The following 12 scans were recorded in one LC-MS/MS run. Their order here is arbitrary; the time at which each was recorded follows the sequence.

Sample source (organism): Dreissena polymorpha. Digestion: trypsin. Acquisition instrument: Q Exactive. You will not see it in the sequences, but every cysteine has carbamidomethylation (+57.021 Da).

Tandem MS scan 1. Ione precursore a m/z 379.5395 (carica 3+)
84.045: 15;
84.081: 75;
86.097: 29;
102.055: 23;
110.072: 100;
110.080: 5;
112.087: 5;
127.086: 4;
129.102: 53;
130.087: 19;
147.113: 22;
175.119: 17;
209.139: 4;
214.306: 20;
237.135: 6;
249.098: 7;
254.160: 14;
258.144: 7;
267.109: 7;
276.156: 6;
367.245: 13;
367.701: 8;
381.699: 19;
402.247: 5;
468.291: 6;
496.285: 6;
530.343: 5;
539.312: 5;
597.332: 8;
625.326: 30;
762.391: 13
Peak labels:
147.113 → y1 +K
276.156 → y2 +E
254.160 → b2 +RP
367.245 → b3 +I
496.285 → b4 +E
625.326 → b5 +E
762.391 → b6 +H
381.699 → b6^2+
129.102 → y1-18
130.087 → y1-17
258.144 → y2-18
237.135 → b2-17
175.119 → b3-18^2+
468.291 → a4
597.332 → a5
249.098 → internal EH-18
267.109 → internal EH
84.045 → Imm-E-18
84.081 → Imm-K-17
86.097 → Imm-L/I
102.055 → Imm-E
110.072 → Imm-H
112.087 → Imm-R-17
Candidate peptides:
#1 RPIEEHVEK, very high, 99%
RT (min): 11.7

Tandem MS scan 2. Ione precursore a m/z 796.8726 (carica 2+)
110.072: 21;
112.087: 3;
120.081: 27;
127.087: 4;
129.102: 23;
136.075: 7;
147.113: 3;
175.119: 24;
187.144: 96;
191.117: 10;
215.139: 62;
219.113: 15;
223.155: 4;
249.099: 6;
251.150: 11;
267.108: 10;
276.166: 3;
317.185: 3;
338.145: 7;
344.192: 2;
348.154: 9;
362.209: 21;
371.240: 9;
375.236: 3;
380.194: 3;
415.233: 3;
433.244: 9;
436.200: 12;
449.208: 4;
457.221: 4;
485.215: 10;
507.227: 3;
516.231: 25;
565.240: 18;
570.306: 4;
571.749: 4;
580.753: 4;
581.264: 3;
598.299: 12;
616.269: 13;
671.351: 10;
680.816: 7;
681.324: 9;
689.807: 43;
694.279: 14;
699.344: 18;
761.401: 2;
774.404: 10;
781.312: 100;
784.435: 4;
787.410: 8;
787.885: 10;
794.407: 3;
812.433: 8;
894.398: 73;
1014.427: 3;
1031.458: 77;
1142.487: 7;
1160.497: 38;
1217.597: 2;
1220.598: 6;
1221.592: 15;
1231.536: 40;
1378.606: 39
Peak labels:
175.119 → y1 +R
276.166 → y2 +T
436.200 → y3 +C
565.240 → y4 +E
694.279 → y5 +E
781.312 → y6 +S
894.398 → y7 +L
1031.458 → y8 +H
516.231 → y8^2+
1160.497 → y9 +E
580.753 → y9^2+
1231.536 → y10 +A
616.269 → y10^2+
1378.606 → y11 +F
689.807 → y11^2+
215.139 → b2 +TI
362.209 → b3 +F
433.244 → b4 +A
699.344 → b6 +EH
812.433 → b7 +L
1014.427 → y8-17
507.227 → y8-18^2+
1142.487 → y9-18
571.749 → y9-18^2+
415.233 → b4-18
187.144 → a2
671.351 → a6
784.435 → a7
191.117 → internal FA-28
219.113 → internal FA
223.155 → internal HL-28
249.099 → internal EH-18
251.150 → internal HL
267.108 → internal EH
338.145 → internal AEH
348.154 → internal FAE
380.194 → internal EHL
485.215 → internal FAEH
110.072 → Imm-H
112.087 → Imm-R-17
120.081 → Imm-F
Candidate peptides:
#1 TIFAEHLSEECTR, very high, 99%
RT (min): 41.6

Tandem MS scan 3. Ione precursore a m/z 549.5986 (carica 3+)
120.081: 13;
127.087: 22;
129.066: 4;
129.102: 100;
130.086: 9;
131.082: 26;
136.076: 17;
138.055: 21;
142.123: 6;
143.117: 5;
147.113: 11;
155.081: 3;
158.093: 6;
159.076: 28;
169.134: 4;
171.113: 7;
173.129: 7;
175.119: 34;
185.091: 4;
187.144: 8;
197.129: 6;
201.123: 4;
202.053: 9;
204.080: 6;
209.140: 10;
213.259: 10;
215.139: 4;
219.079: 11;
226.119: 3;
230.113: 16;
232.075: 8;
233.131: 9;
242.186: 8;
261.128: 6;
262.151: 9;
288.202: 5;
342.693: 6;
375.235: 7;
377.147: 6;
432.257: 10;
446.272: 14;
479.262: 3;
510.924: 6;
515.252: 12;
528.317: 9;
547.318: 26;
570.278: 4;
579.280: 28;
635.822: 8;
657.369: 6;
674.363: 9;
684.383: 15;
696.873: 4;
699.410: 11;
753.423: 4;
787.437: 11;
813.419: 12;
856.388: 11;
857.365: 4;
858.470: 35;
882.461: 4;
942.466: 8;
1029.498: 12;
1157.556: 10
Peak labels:
175.119 → y1 +R
262.151 → y2 +S
375.235 → y3 +L
446.272 → y4 +A
547.318 → y5 +T
684.383 → y6 +H
342.693 → y6^2+
813.419 → y7 +E
942.466 → y8 +E
1029.498 → y9 +S
515.252 → y9^2+
1157.556 → y11 +GA
579.280 → y11^2+
635.822 → y12^2+ +L
159.076 → b2 +SA
230.113 → b3 +A
377.147 → b4 +M[Oxidation]
158.093 → y1-17
570.278 → y11-18^2+
131.082 → a2
Candidate peptides:
#1 SAAM[Oxidation]LGASEEHTALSR, very high, 99%
RT (min): 32.1

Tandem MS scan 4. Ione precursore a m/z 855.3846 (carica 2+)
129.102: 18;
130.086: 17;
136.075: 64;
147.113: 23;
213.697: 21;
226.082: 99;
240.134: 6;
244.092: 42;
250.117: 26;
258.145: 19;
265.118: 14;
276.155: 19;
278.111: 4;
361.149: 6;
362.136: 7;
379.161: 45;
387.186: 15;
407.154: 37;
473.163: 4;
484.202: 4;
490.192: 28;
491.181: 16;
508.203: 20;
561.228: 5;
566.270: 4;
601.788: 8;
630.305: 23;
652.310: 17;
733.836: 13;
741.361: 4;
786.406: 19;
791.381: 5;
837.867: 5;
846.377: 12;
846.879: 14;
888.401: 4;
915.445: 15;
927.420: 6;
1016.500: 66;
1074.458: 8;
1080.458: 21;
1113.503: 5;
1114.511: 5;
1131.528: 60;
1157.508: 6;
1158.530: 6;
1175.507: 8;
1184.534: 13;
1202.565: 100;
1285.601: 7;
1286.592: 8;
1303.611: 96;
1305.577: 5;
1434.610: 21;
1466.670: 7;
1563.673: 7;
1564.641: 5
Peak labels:
147.113 → y1 +K
276.155 → y2 +E
630.305 → y5 +PQE
786.406 → y6 +R
915.445 → y7 +E
1016.500 → y8 +T
1131.528 → y9 +D
566.270 → y9^2+
1202.565 → y10 +A
601.788 → y10^2+
1303.611 → y11 +T
652.310 → y11^2+
1466.670 → y12 +Y
733.836 → y12^2+
244.092 → b2 +[Acetyl]-SN
407.154 → b3 +Y
508.203 → b4 +T
1080.458 → b9
1305.577 → b11 +PQ
1434.610 → b12 +E
1563.673 → b13 +E
129.102 → y1-18
130.086 → y1-17
258.145 → y2-18
387.186 → y3-18
1113.503 → y9-18
1114.511 → y9-17
1184.534 → y10-18
1285.601 → y11-18
1286.592 → y11-17
226.082 → b2-18
490.192 → b4-18
491.181 → b4-17
561.228 → b5-18
379.161 → a3
846.377 → prec-18^2+
846.879 → prec-17^2+
250.117 → internal NY-28
265.118 → internal YT
278.111 → internal NY
484.202 → internal PQEE
136.075 → Imm-Y
Candidate peptides:
#1 [Acetyl]-SNYTADTERPQEEK, very high, 99%
RT (min): 29.4

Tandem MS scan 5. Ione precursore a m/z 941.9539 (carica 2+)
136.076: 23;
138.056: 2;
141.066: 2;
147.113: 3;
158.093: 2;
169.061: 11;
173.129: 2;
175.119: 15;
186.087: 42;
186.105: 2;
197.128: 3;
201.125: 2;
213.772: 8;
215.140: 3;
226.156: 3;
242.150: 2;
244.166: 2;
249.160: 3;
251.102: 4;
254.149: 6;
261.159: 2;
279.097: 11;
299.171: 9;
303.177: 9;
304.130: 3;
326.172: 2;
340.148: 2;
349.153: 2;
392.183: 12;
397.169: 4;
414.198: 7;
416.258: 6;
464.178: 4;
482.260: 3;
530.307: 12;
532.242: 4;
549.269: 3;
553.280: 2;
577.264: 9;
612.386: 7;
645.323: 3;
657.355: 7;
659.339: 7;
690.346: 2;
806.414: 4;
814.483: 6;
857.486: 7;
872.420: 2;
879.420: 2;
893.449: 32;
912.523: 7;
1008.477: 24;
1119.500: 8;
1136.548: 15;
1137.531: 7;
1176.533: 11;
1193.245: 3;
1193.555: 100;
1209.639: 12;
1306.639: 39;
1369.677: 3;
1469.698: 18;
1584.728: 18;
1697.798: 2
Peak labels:
175.119 → y1 +R
303.177 → y2 +Q
416.258 → y3 +I
530.307 → y4 +N
659.339 → y5 +E
806.414 → y6 +F
893.449 → y7 +S
1008.477 → y8 +D
1193.555 → y10 +GQ
1306.639 → y11 +L
1469.698 → y12 +Y
1584.728 → y13 +D
1697.798 → y14 +I
186.087 → b2 +GQ
299.171 → b3 +I
414.198 → b4 +D
577.264 → b5 +Y
690.346 → b6 +L
1119.500 → y9-17
1176.533 → y10-17
169.061 → b2-17
397.169 → b4-17
158.093 → a2
549.269 → a5
242.150 → internal QI
251.102 → internal DY-28
279.097 → internal DY
392.183 → internal IDY
136.076 → Imm-Y
Candidate peptides:
#1 GQIDYLGQDSFENIQR, very high, 99%
RT (min): 66.5

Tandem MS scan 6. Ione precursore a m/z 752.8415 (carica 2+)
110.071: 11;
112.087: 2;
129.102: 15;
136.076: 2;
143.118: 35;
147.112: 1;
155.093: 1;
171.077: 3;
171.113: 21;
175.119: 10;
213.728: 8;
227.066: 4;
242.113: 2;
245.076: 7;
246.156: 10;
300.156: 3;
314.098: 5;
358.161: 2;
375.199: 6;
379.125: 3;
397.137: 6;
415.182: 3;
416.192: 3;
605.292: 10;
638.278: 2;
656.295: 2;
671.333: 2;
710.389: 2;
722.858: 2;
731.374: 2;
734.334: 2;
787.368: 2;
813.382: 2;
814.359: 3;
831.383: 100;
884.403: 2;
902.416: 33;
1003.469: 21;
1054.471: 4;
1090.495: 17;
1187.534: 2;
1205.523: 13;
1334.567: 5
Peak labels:
175.119 → y1 +R
246.156 → y2 +A
375.199 → y3 +E
605.292 → y5 +TE
734.334 → y6 +E
831.383 → y7 +P
416.192 → y7^2+
902.416 → y8 +A
1003.469 → y9 +T
1090.495 → y10 +S
1205.523 → y11 +D
1334.567 → y12 +E
171.113 → b2 +GL
300.156 → b3 +E
415.182 → b4 +D
813.382 → y7-18
814.359 → y7-17
884.403 → y8-18
1187.534 → y11-18
656.295 → b7-18
143.118 → a2
227.066 → internal ED-18
245.076 → internal ED
358.161 → internal LED
112.087 → Imm-R-17
Candidate peptides:
#1 GLEDSTAPETEEAR, very high, 99%
RT (min): 32.5

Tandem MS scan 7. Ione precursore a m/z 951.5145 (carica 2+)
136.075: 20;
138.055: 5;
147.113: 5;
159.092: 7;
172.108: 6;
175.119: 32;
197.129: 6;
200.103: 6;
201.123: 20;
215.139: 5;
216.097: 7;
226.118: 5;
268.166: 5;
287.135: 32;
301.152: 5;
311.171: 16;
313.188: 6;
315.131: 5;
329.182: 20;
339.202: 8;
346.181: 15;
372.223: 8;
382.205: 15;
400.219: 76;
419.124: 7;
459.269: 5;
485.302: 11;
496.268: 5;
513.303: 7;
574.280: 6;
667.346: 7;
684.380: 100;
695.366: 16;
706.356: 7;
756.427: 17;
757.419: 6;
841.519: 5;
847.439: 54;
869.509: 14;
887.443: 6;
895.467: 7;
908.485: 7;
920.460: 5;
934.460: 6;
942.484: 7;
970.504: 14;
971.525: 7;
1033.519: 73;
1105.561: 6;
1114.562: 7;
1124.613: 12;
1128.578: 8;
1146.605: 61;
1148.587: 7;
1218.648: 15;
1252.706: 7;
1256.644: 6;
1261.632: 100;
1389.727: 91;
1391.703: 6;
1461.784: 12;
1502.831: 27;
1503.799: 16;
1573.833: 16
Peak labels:
175.119 → y1 +R
346.181 → y3 +GN
459.269 → y4 +I
684.380 → y6 +PQ
847.439 → y7 +Y
1033.519 → y8 +W
1146.605 → y9 +L
1261.632 → y10 +D
1389.727 → y11 +K
695.366 → y11^2+
1573.833 → y13 +AI
201.123 → b2 +IS
329.182 → b3 +Q
400.219 → b4 +A
513.303 → b5 +I
756.427 → b7 +KD
869.509 → b8 +L
1218.648 → b10 +WY
667.346 → y6-17
311.171 → b3-18
382.205 → b4-18
372.223 → a4
841.519 → a8
172.108 → internal QA-28
200.103 → internal QA
216.097 → internal SQ
226.118 → internal PQ
287.135 → internal SQA
313.188 → internal QAI
339.202 → internal PQI
136.075 → Imm-Y
159.092 → Imm-W
Candidate peptides:
#1 ISQAIKDLWYPQIGNR, very high, 99%
RT (min): 66.7

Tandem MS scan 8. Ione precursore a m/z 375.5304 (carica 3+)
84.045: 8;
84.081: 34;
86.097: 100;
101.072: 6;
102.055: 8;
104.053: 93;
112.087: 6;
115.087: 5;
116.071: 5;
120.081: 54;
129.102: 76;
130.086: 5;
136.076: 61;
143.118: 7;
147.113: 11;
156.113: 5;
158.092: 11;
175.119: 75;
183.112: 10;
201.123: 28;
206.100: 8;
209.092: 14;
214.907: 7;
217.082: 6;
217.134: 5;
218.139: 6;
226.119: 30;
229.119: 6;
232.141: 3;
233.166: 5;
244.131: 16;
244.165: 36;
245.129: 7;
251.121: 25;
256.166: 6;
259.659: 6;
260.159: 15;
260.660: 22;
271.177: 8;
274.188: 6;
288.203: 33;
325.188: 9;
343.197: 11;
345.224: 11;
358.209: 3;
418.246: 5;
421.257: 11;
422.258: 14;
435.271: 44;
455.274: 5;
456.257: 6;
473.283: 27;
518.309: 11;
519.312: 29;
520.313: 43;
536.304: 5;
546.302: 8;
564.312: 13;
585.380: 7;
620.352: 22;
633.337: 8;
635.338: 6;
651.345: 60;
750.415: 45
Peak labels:
175.119 → y1 +R
288.203 → y2 +L
435.271 → y3 +F
218.139 → y3^2+
564.312 → y4 +E
651.345 → y5 +S
750.415 → y6 +V
158.092 → y1-17
271.177 → y2-17
418.246 → y3-17
546.302 → y4-18
633.337 → y5-18
217.082 → internal SE
244.131 → internal DK
343.197 → internal DKV
84.045 → Imm-E-18
84.081 → Imm-K-17
86.097 → Imm-L/I
102.055 → Imm-E
104.053 → Imm-M
112.087 → Imm-R-17
120.081 → Imm-F
Candidate peptides:
#1 MDKVSEFLR, very high, 99%
RT (min): 45.0

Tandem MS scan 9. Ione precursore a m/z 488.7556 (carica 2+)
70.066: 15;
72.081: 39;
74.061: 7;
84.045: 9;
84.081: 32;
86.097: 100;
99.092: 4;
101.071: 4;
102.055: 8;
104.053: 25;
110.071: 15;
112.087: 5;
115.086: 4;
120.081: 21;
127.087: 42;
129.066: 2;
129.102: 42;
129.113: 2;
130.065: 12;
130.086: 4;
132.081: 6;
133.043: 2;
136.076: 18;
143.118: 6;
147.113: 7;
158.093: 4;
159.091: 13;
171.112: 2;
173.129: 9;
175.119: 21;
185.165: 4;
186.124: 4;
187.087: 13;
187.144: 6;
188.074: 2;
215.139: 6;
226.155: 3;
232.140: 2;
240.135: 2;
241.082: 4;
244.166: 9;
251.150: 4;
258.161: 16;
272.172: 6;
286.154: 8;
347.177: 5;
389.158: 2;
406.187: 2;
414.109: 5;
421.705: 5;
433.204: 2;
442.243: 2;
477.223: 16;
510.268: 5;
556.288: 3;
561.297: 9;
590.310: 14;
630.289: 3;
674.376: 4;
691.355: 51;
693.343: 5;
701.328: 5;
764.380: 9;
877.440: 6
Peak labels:
175.119 → y1 +R
406.187 → y3 +CA
477.223 → y4 +A
590.310 → y5 +I
691.355 → y6 +T
877.440 → y7 +W
286.154 → b2 +VW
158.093 → y1-17
389.158 → y3-17
258.161 → a2
187.144 → internal TI-28
215.139 → internal TI
72.081 → Imm-V
74.061 → Imm-T
86.097 → Imm-L/I
112.087 → Imm-R-17
129.113 → Imm-R
133.043 → Imm-C(cam)
159.091 → Imm-W
Candidate peptides:
#1 VWTIACAR, very high, 99%
RT (min): 48.2

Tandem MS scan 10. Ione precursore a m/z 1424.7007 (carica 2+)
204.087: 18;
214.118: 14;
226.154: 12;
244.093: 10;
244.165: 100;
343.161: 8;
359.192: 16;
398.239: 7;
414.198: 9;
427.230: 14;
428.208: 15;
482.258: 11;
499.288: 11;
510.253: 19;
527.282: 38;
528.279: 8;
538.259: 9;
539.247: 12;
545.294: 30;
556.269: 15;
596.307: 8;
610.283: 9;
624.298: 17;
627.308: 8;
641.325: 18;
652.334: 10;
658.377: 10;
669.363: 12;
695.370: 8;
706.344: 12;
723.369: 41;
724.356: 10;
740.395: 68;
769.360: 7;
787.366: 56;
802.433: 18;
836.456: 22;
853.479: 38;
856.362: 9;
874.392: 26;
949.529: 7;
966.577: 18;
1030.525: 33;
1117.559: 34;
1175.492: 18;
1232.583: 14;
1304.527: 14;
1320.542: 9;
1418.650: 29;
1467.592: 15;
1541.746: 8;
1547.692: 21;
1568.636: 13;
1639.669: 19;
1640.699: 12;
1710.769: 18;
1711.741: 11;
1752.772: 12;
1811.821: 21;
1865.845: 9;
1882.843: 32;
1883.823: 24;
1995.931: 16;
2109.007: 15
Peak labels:
244.165 → y2 +PK
359.192 → y3 +D
545.294 → y5 +SV
658.377 → y6 +I
802.433 → y8 +GS
1030.525 → y10 +PM
1117.559 → y11 +S
1232.583 → y12 +D
1418.650 → y14 +GE
1547.692 → y15 +E
1710.769 → y16 +Y
1811.821 → y17 +T
1882.843 → y18 +A
1995.931 → y19 +I
2109.007 → y20 +I
527.282 → b5
641.325 → b6 +N
740.395 → b7 +V
853.479 → b8 +I
226.154 → y2-18
510.253 → b5-17
624.298 → b6-17
723.369 → b7-17
836.456 → b8-17
949.529 → b9-17
499.288 → a5
214.118 → internal NV
244.093 → internal EN
343.161 → internal ENV
427.230 → internal NVNV
Candidate peptides:
#1 AIENVNVIIATYEGEDSPMGSISVDPK, very high, 99%
RT (min): 81.8

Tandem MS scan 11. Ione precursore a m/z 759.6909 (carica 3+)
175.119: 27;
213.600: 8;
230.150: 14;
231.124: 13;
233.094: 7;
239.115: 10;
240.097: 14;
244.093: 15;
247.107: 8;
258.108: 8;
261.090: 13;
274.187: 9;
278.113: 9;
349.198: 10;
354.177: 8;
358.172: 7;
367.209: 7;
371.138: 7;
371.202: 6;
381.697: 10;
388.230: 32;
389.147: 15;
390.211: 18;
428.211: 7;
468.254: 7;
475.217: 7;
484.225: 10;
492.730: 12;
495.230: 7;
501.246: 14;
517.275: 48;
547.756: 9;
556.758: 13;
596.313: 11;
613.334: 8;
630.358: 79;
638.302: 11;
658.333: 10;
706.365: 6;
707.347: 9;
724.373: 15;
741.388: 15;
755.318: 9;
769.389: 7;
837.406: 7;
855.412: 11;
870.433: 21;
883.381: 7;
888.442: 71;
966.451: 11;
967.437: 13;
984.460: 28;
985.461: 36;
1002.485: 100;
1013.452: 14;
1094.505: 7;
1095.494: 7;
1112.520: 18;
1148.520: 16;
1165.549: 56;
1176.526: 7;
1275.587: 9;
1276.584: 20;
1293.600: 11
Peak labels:
175.119 → y1 +R
274.187 → y2 +V
388.230 → y3 +N
517.275 → y4 +E
630.358 → y5 +L
888.442 → y7 +EE
1002.485 → y8 +N
1165.549 → y9 +Y
1293.600 → y10 +Q
230.150 → b2 +TK
367.209 → b3 +H
468.254 → b4 +T
596.313 → b5 +Q
724.373 → b6 +Q
855.412 → b7 +M
428.211 → b7^2+
984.460 → b8 +E
492.730 → b8^2+
1112.520 → b9 +Q
556.758 → b9^2+
1275.587 → b10 +Y
638.302 → b10^2+
371.202 → y3-17
613.334 → y5-17
741.388 → y6-18
870.433 → y7-18
985.461 → y8-17
1148.520 → y9-17
1276.584 → y10-17
349.198 → b3-18
706.365 → b6-18
707.347 → b6-17
354.177 → b6-17^2+
837.406 → b7-18
966.451 → b8-18
967.437 → b8-17
484.225 → b8-17^2+
1094.505 → b9-18
1095.494 → b9-17
547.756 → b9-18^2+
233.094 → internal ME-28
239.115 → internal HT
240.097 → internal EQ-18
244.093 → internal NE
258.108 → internal EQ
261.090 → internal ME
278.113 → internal YN
358.172 → internal TQQ
371.138 → internal QME-18
389.147 → internal QME
495.230 → internal HTQQ
Candidate peptides:
#1 TKHTQQMEQYNEELENVR, very high, 99%
RT (min): 35.9

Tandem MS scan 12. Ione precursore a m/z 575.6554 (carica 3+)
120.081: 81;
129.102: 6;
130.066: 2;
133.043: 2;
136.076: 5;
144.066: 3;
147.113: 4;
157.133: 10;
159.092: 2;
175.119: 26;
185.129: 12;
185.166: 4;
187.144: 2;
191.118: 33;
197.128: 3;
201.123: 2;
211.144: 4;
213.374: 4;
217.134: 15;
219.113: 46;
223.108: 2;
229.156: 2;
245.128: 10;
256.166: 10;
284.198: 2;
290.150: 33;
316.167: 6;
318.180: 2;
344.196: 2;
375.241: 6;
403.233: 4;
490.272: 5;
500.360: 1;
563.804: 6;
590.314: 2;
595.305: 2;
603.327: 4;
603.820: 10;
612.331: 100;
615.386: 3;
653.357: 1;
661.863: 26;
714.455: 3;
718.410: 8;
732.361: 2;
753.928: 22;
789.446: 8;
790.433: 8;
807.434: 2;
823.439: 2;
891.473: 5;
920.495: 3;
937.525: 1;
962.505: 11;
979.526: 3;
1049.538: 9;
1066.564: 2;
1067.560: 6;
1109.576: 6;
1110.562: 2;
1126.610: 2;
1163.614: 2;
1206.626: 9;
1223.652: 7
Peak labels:
175.119 → y1 +R
807.434 → y6
979.526 → y8 +AT
490.272 → y8^2+
1126.610 → y9 +F
563.804 → y9^2+
1223.652 → y10 +P
612.331 → y10^2+
661.863 → y11^2+ +V
718.410 → y12^2+ +L
753.928 → y13^2+ +A
789.446 → y14^2+ +A
219.113 → b2 +FA
290.150 → b3 +A
403.233 → b4 +L
790.433 → y6-17
891.473 → y7-17
962.505 → y8-17
1109.576 → y9-17
1206.626 → y10-17
603.327 → y10-18^2+
603.820 → y10-17^2+
653.357 → y11-17^2+
191.118 → a2
375.241 → a4
157.133 → internal AL-28
185.129 → internal AL
197.128 → internal VP
217.134 → internal PF-28
245.128 → internal PF
256.166 → internal AAL
284.198 → internal ALV
316.167 → internal PFA
344.196 → internal VPF
120.081 → Imm-F
Candidate peptides:
#1 FAALVPFATSFRLER, very high, 99%
RT (min): 77.5